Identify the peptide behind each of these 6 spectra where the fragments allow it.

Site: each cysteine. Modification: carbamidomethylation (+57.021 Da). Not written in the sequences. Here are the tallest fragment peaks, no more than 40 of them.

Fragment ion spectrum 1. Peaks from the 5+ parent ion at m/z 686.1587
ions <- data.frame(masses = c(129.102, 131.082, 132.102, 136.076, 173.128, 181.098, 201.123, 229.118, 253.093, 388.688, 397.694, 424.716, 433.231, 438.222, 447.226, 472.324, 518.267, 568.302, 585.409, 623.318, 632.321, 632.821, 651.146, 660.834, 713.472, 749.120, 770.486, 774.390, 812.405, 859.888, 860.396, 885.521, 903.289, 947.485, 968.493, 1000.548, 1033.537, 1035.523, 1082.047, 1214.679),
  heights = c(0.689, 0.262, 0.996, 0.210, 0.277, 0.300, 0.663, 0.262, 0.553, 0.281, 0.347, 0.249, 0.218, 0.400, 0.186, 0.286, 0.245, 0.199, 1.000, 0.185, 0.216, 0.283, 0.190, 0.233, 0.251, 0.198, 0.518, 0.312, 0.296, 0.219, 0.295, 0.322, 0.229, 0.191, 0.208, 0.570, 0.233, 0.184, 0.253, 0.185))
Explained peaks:
132.10: y1 +L
472.32: y4 +RAL
585.41: y5 +L
713.47: y6 +Q
770.49: y7 +G
885.52: y8 +D
1000.55: y9 +D
1214.68: y11 +TL
253.09: b2 +DH
397.69: b7++
447.23: b8++ +V
1035.52: b10 +AA
518.27: b10++
632.32: b12++ +VE
388.69: b7-H2O++
438.22: b8-H2O++
623.32: b12-H2O++
1033.54: b19-H2O++
173.13: TV-CO internal
201.12: TV internal
229.12: VE internal
632.82: b12++ 13C
Leading candidate: DHKPTNTVAAVEVENNKHVETLDDGQLRALL 0.90

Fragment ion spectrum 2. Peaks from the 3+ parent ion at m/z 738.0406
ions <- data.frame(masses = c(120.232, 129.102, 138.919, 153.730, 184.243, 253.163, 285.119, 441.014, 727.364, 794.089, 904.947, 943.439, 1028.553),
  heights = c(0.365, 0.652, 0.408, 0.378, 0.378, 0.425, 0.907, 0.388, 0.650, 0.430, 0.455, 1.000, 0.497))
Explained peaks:
285.12: y2 +HE
727.36: y6
943.44: y8 +SE
1028.55: b9
Leading candidate: DKQNATKEILQSELTVEHE 0.60; or another sequence or form 0.40

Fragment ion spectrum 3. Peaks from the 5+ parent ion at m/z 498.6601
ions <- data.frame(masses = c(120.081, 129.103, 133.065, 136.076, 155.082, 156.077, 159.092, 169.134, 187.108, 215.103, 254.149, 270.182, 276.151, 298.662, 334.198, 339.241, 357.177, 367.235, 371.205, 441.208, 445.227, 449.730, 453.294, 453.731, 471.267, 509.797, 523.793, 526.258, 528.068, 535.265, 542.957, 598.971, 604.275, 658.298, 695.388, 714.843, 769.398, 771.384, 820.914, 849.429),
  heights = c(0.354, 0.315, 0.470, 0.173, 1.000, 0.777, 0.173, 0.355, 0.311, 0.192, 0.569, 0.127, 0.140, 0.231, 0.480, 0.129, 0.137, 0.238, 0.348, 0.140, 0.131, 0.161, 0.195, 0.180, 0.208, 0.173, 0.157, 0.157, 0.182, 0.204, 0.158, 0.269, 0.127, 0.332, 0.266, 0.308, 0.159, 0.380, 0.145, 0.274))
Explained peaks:
156.08: y1 +H
441.21: y4 +PST
769.40: y7 +TRA
453.73: y8++ +H
535.27: y9++ +Y
357.18: y9+++
658.30: y11++ +MD
714.84: y12++ +L
771.38: y13++ +L
820.91: y14++ +V
849.43: y15++ +G
598.97: y16+++ +P
215.10: b2 +DV
371.21: b3 +R
298.66: b5++ +QP
695.39: b6 +V
526.26: y9-H2O++
187.11: a2
155.08: PG internal
254.15: VPG internal
270.18: GVL internal
367.24: PGVL internal
136.08: imm. Y
Leading candidate: DVRQPVPGVLLMDYHTRAPSTH 0.99

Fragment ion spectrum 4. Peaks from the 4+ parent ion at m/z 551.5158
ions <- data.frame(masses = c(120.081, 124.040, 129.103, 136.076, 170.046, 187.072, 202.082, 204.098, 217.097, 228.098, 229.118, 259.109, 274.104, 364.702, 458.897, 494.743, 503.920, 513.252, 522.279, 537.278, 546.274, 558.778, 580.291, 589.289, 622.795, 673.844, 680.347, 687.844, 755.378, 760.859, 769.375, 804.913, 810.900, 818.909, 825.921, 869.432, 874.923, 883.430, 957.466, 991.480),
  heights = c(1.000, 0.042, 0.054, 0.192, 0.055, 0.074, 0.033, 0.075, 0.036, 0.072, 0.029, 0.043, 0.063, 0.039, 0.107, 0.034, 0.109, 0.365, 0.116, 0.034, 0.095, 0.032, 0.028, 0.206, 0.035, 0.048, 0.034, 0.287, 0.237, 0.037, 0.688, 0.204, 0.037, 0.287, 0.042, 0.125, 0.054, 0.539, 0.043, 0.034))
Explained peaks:
204.10: y2 +NA
522.28: b4
687.84: b12++
458.90: b12+++
769.38: b13++ +Y
513.25: b13+++
818.91: b14++ +V
546.27: b14+++
883.43: b15++ +E
589.29: b15+++
187.07: y2-NH3
274.10: y3-NH3
760.86: b13-NH3++
874.92: b15-NH3++
991.48: b17-H2O++
202.08: SN internal
229.12: VE internal
120.08: imm. F
136.08: imm. Y
Leading candidate: DRLHPHNGRGYAYVEFSNA 0.90

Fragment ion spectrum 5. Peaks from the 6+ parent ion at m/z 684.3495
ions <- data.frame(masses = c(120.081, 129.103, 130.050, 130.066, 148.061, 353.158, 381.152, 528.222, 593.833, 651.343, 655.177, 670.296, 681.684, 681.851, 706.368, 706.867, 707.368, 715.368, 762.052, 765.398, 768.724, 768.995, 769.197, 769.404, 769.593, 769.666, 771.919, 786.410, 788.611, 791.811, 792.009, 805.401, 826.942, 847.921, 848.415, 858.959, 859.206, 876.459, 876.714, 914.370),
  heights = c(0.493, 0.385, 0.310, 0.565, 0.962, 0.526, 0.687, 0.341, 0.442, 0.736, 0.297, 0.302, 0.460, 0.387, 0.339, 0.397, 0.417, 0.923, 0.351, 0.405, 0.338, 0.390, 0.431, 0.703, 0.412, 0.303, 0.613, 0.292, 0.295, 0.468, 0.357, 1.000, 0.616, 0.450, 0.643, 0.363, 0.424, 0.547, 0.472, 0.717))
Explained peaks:
148.06: y1 +E
593.83: y10++
651.34: y11++ +D
715.37: y12++ +Q
771.92: y13++ +L
765.40: y19+++
381.15: b4
528.22: b5 +F
670.30: b7 +AA
914.37: b9 +ED
847.92: b16++
130.05: y1-H2O
706.37: y12-H2O++
706.87: y12-NH3++
826.94: y14-H2O++
353.16: a4
120.08: imm. F
707.37: y12-NH3++ 13C
Leading candidate: DAGHFAAEDIAARLQQLHAQWTQLQDKAAQRKQDLE 0.90

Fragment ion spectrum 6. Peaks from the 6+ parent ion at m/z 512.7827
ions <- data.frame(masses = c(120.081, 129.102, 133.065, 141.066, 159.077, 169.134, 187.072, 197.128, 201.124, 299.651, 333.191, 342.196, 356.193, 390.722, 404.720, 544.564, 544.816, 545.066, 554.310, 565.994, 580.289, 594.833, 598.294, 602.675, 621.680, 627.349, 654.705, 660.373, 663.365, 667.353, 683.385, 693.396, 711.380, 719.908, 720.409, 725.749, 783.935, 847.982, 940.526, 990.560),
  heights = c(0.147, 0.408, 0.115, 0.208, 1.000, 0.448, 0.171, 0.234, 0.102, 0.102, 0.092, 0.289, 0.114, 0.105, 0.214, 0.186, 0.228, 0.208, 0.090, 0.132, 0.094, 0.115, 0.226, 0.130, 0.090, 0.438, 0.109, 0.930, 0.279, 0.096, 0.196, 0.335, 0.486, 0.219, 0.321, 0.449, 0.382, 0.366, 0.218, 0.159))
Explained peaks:
594.83: y9++
663.37: y10++ +H
719.91: y11++ +I
783.94: y12++ +Q
847.98: y13++ +K
940.53: y15++ +GQ
627.35: y15+++
660.37: y16+++ +V
693.40: y17+++ +V
725.75: y18+++ +P
187.07: b2 +DA
159.08: a2
169.13: PV-CO internal
197.13: PV internal
356.19: QLN internal
598.29: PNRET internal
711.38: PNRETL internal
120.08: imm. F
720.41: y11++ 13C
Leading candidate: DAPNRETLPVVGQKQIHNRIQQLNFR 0.90

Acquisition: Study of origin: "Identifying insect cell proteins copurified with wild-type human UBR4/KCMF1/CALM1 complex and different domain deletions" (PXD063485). Sampled organism(s): Trichoplusia ni. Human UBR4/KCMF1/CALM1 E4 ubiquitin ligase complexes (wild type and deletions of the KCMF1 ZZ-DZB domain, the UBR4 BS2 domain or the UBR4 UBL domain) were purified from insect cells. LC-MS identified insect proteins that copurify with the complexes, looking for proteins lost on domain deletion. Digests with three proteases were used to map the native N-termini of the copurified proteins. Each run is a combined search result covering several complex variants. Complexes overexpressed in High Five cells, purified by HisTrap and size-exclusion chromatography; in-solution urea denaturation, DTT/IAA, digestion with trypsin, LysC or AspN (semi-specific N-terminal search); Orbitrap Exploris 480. The sample: strain: High Five cells; material: purified recombinant human UBR4/KCMF1/CALM1 complex with copurified insect proteins; extract: HisTrap affinity and size-exclusion purification. Proteins were cut into peptides with Asp-N. Data were collected with HCD fragmentation on Orbitrap Exploris 480.